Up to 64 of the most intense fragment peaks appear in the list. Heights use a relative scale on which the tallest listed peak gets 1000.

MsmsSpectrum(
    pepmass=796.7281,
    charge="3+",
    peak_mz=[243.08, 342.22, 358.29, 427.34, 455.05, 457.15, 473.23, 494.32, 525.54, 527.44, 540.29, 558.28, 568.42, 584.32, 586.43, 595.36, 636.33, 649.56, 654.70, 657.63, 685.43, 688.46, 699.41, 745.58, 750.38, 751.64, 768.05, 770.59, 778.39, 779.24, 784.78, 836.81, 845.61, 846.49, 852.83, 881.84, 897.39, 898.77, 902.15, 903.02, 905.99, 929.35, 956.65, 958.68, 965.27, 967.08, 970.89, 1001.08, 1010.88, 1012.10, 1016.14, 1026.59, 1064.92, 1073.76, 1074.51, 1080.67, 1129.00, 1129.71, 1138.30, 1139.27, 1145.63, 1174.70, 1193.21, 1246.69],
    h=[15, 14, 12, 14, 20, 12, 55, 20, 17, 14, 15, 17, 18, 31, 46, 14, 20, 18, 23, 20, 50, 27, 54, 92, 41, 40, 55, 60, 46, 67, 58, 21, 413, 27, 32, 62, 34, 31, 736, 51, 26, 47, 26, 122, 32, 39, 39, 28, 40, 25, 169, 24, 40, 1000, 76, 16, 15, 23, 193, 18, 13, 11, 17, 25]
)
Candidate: IEDDILVTNEGYEVLTHYEK(+8.01) (confident, 99%)
Mods: a heavy SILAC label on K20
Elemental formula: C100[13C]6H162N22[15N]2O38
Calculated monoisotopic mass: 2387.1624 Da
Precursor error: +0.0 ppm
Matched intensity: 68%
Bonds covered: 12 of 19
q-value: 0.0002
Source protein: Uncharacterized peptidase SAV1708 (SAV1708, Q99TF5)
Location: 332-351
Taxon: Staphylococcus aureus
Neutral mass: 2387.162 Da
Peak labels: 584.32 (y4), 685.43 (y5), 1026.59 (y8), 1246.69 (y10), 688.46 (y11++), 745.58 (y12++), 845.61 (y14++), 902.15 (y15++), 958.68 (y16++), 1016.14 (y17++), 1073.76 (y18++), 1138.30 (y19++), 473.23 (b4), 586.43 (b5), 699.41 (b6)

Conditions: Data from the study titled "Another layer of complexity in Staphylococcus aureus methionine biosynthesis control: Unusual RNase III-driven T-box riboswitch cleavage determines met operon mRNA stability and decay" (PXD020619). The analysed material came from Staphylococcus aureus subsp. aureus str. Newman. The sample: strain: Newman; material: cells; medium: chemically defined medium without methionine; treatment: methionine addition after methionine deprivation; dose: 10 mM methionine. Digest: trypsin. MS2 resolution: low (0.5 m/z tolerance).